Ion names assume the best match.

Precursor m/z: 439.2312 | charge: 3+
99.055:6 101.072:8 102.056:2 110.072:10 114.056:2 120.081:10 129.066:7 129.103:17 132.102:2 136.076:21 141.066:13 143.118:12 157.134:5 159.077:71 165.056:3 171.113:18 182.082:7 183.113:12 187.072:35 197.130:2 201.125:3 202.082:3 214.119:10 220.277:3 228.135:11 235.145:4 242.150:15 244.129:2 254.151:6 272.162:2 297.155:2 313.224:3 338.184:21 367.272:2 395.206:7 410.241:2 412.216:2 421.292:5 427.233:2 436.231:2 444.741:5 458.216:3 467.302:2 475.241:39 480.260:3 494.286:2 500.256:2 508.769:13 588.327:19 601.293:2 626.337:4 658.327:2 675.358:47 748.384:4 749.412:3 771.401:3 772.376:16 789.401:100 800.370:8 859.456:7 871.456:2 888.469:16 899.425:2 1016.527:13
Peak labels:
ion	m/z
y1	182.082
y2	338.184
y3	475.241
y4	588.327
y5	675.358
y6	789.401
y6^2+	395.206
y7	888.469
y7^2+	444.741
y8^2+	480.260
y9	1016.527
y9^2+	508.769
b2	187.072
y3-17	458.216
y5-17	658.327
y6-18	771.401
y6-17	772.376
y7-17	871.456
y7-17^2+	436.231
y9-17^2+	500.256
a2	159.077
a3	272.162
int(GA-28)	101.072
int(GA)	129.066
int(IG-28)	143.118
int(IG)	171.113
int(SL-18)	183.113
int(SL)	201.125
int(NS)	202.082
int(VN)	214.119
int(GAV)	228.135
int(AIG)	242.150
int(SLHR)	494.286
H immonium	110.072
Y immonium	136.076
Peptide call: DAIGAVNSLHRY
Estimated confidence: 99%
Chemical formula: C57H90N18O18
Calculated monoisotopic mass: 1314.6680 Da
Intensity explained: 82%
Cleavages seen: 10 of 11
Protein match: Meiosis regulator and mRNA stability factor 1 (MARF1, Q9Y4F3)
Organism: Homo sapiens
Observed mass: 1314.672 Da
Order taken from the database: D1-A2

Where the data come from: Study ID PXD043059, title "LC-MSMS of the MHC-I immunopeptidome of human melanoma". The sample was sourced from Homo sapiens. Recorded for this sample: extract: MHC class I immunoprecipitated peptides. Protease digestion: not performed. The instrument was orbitrap.